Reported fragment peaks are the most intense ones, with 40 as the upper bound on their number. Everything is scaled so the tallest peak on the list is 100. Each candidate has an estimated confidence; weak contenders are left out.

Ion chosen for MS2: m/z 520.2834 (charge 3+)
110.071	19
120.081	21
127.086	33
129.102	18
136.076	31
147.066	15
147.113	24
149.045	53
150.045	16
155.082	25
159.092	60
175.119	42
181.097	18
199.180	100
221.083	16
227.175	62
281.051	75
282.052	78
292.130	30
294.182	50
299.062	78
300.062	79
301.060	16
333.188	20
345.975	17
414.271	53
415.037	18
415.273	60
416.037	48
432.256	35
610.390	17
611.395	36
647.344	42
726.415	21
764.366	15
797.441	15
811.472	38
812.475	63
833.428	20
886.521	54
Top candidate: KLQNEIWSQVSAR - 90%
PTMs: none
Molecular formula: C68H111N21O21
Calculated mass: 1557.8263 Da
Precursor error: +1.3 ppm
Cleavages seen: 5 of 12
Marked peaks:
110.071	19 = unassigned
120.081	21 = unassigned
127.086	33 = unassigned
129.102	18 = unassigned
136.076	31 = unassigned
147.066	15 = unassigned
147.113	24 = unassigned
149.045	53 = unassigned
150.045	16 = unassigned
155.082	25 = unassigned
159.092	60 = immonium W
175.119	42 = y_1
181.097	18 = unassigned
199.180	100 = unassigned
221.083	16 = unassigned
227.175	62 = unassigned
281.051	75 = unassigned
282.052	78 = unassigned
292.130	30 = unassigned
294.182	50 = unassigned
299.062	78 = unassigned
300.062	79 = unassigned
301.060	16 = unassigned
333.188	20 = y_3
345.975	17 = unassigned
414.271	53 = unassigned
415.037	18 = unassigned
415.273	60 = unassigned
416.037	48 = unassigned
432.256	35 = y_4
610.390	17 = unassigned
611.395	36 = unassigned
647.344	42 = y_6
726.415	21 = b_6
764.366	15 = unassigned
797.441	15 = unassigned
811.472	38 = unassigned
812.475	63 = unassigned
833.428	20 = y_7
886.521	54 = unassigned

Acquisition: This sample is of Bos taurus origin. Conditions of this sample: strain: Holstein; material: rumen epithelium. Digestion enzyme: trypsin. The measurements used Q Exactive HF as the mass spectrometer and HCD for fragmentation.